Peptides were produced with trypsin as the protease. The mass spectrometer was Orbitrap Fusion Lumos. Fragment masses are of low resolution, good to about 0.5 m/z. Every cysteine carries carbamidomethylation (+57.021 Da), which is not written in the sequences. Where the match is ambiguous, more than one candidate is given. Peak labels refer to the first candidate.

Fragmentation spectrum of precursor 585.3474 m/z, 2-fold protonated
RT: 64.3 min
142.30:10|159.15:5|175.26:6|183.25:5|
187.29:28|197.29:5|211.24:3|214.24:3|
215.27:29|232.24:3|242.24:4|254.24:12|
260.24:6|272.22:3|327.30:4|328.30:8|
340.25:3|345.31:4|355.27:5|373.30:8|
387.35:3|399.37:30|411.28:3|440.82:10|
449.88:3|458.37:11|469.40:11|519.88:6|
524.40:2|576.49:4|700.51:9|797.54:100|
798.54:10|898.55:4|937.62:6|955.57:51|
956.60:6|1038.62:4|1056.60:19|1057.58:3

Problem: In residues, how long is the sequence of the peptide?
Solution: 11 amino acid residues.

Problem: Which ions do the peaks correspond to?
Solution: y7 797.54; y9 955.57; y7(2+) 399.37; b2 215.27; a2 187.29; y10 1056.60; b3-H2O 254.24; y9-H2O(2+) 469.40; y4 458.37; y7 13C 798.54; y8-H2O(2+) 440.82; y6 700.51; b4 373.30; y1 175.26; y9-H2O 937.62; y10-H2O(2+) 519.88; y9 13C 956.60; b4-H2O 355.27; b2-H2O 197.29; y8 898.55; a4 345.31; y10-H2O 1038.62; precursor-H2O(2+) 576.49; y8(2+) 449.88; y10 13C 1057.58; b3 272.22; y3 387.35

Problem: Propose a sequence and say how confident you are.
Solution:
  ITGTPLEALVR [99%]

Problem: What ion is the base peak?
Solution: At m/z 797.54 the ion is y7, which denotes the last 7 residues (PLEALVR), charge 1+.

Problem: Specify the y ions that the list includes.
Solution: y1, y3, y4, y6, y7, y8, y9 and y10.